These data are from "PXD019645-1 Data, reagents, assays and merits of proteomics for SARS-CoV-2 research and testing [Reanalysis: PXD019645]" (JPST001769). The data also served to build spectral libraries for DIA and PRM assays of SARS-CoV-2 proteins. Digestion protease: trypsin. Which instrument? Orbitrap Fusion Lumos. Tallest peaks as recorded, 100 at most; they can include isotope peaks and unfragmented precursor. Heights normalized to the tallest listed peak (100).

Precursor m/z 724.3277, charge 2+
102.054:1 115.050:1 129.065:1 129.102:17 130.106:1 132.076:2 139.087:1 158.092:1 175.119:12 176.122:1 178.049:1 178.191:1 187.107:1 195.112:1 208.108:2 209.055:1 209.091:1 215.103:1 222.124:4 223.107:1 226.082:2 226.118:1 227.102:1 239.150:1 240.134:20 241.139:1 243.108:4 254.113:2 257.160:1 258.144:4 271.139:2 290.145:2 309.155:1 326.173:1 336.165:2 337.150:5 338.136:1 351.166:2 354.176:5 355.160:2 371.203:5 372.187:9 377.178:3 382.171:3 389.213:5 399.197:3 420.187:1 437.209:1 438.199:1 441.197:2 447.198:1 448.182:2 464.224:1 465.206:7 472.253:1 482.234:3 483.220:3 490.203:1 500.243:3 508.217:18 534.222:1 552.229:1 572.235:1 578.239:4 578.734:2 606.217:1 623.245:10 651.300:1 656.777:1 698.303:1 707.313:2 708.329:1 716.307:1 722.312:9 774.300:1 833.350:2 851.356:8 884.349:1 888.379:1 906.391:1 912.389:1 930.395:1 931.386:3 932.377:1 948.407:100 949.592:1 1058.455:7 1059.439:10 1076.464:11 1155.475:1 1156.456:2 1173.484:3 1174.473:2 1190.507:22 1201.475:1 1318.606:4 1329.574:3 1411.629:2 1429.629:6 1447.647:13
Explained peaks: 175.119 is y1 | 290.145 is y2 | 377.178 is y3 | 508.217 is y4 | 623.245 is y5 | 722.312 is y6 | 851.356 is y7 | 948.407 is y8 | 1076.464 is y9 | 1190.507 is y10 | 1318.606 is y11 | 258.144 is b2 | 372.187 is b3 | 500.243 is b4 | 158.092 is y1-NH3 | 490.203 is y4-H2O | 606.217 is y5-NH3 | 833.350 is y7-H2O | 930.395 is y8-H2O | 931.386 is y8-NH3 | 1058.455 is y9-H2O | 1059.439 is y9-NH3 | 1173.484 is y10-NH3 | 240.134 is b2-H2O | 354.176 is b3-H2O | 355.160 is b3-NH3 | 482.234 is b4-H2O | 483.220 is b4-NH3 | 708.329 is b6-H2O | 102.054 is a1 | 472.253 is a4 | 1447.647 is precursor | 187.107 is internal VD-CO | 209.091 is internal PE-H2O | 215.103 is internal VD | 226.118 is internal QP | 227.102 is internal PE | 243.108 is internal NQ | 326.173 is internal PEV | 371.203 is internal KNQ | 441.197 is internal PEVD | 572.235 is internal PEVDM | 176.122 is y1 iso1 | 241.139 is b2-H2O iso1
Best match: EKNQPEVDMSDR (very high, 99%)
Theoretical neutral mass: 1446.6409 Da
Bond coverage: 11 of 11
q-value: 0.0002
Precursor neutral mass: 1446.641 Da
Order not fixed by the main ion series: none